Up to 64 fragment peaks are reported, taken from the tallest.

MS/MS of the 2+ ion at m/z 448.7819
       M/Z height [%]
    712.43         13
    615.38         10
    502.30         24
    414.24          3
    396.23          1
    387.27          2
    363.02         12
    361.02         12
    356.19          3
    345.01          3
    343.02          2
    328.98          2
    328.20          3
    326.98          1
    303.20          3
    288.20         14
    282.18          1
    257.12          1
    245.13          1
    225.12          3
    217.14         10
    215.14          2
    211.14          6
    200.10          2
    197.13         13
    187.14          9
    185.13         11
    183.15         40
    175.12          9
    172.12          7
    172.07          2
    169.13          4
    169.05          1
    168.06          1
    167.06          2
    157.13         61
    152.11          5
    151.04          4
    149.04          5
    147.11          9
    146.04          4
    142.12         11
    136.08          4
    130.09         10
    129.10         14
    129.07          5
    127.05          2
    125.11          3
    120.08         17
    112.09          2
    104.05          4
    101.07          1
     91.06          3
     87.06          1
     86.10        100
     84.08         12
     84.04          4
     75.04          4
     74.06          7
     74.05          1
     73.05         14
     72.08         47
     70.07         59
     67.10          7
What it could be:
#1 ALPIAQGVK: near certain, 99%
PTMs: none; Molecular formula: C41H73N11O11; Calculated mass: 895.5491 Da; Mass error: +0.2 ppm; Cleavages seen: 5 of 8; Protein: Acceptor oxidoreductase, beta subunit, pyruvate/2-ketoisovalerate family protein (BG04_1030, A0A0B6ANJ1); Location: 70-78; Protein's organism: Priestia megaterium; Residues whose order the peaks leave open: A1-L2, A5-Q6, G7-V8
Ions assigned: y(1) (147.11) | y(3) (303.20) | y(5) (502.30) | y(6) (615.38) | y(7) (712.43) | b(2) (185.13) | b(3) (282.18) | y(1)-H2O (129.10) | y(1)-NH3 (130.09) | a(2) (157.13) | int. LP-CO (183.15) | int. AQ (200.10) | int. LP (211.14) | int. AQG (257.12) | int. AQGV (356.19) | immonium P (70.07) | immonium V (72.08) | immonium Q-NH3 (84.04) | immonium K-NH3 (84.08) | immonium L/I (86.10) | immonium Q (101.07)

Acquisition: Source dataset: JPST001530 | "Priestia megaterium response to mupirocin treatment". Source species: Priestia megaterium NBRC 15308 = ATCC 14581. Recorded for this sample: strain: NBRC 15308 (ATCC 14581). Digestion was done with trypsin. The instrument was Q Exactive.